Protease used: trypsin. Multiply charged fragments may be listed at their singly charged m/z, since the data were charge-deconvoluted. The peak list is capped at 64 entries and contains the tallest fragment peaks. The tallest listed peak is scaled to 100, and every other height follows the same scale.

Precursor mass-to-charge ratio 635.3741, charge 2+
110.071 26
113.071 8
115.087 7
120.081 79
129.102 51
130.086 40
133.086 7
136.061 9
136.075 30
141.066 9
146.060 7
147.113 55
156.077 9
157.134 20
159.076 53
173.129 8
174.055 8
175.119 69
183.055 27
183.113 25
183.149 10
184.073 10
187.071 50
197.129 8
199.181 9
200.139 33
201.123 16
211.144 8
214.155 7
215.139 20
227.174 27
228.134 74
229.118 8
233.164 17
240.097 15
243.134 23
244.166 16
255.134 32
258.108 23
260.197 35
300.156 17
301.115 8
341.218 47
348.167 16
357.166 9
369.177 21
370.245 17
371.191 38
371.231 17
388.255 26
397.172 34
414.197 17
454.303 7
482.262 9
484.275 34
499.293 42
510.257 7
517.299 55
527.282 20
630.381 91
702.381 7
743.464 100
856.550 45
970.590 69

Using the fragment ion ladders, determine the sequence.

The uncharged mass of the precursor at m/z 635.3741 (2+) is 1268.734 Da.

The y-ion series, read from the C-terminus, with a start of 19.018 (water plus a proton):
y1 147.113: +128.095 = K
y2 260.197: +113.084 = L/I
y3 388.255: +128.058 = Q
y4 517.299: +129.044 = E
y5 630.381: +113.082 = L/I
y6 743.464: +113.083 = L/I
y7 856.550: +113.086 = L/I
y8 970.590: +114.040 = N
The gap from the last y ion to the whole peptide (MH+) is 299.15, which corresponds to a gap consistent with L/I + W

b-ion series, N-terminus onward, starting at 1.007 (a proton):
b ion 187.071: +186.064 = a gap consistent with W, or A + D, or E + G
b ion 300.156: +113.085 = L/I
b ion 414.197: +114.041 = N
b ion 527.282: +113.085 = L/I

Putting the steps together: (186.064 Da)LNLLLEQLK. This is not a full sequence. Leu and Ile weigh the same, so both are written L.

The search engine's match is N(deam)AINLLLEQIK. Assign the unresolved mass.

The gap of 186.064 is N(deam)A, calculated 186.064.
The whole peptide comes to 1268.734 Da, against 1268.734 measured.

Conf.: near certain
Peak identities:
129.102	y1-H2O
130.086	y1-NH3
147.113	y1
159.076	a2
187.071	b2
199.181	internal-LL-CO
200.139	internal-IN-CO
215.139	internal-LE-CO
227.174	internal-LL
228.134	internal-IN
240.097	internal-EQ-H2O
243.134	internal-LE
258.108	internal-EQ
260.197	y2
300.156	b3
341.218	internal-INL
370.245	y3-H2O
371.191	internal-LEQ
371.231	y3-NH3
388.255	y3
397.172	b4-NH3
414.197	b4
454.303	internal-INLL
484.275	internal-LLEQ
499.293	y4-H2O
510.257	b5-NH3
517.299	y4
527.282	b5
630.381	y5
743.464	y6
856.550	y7
970.590	y8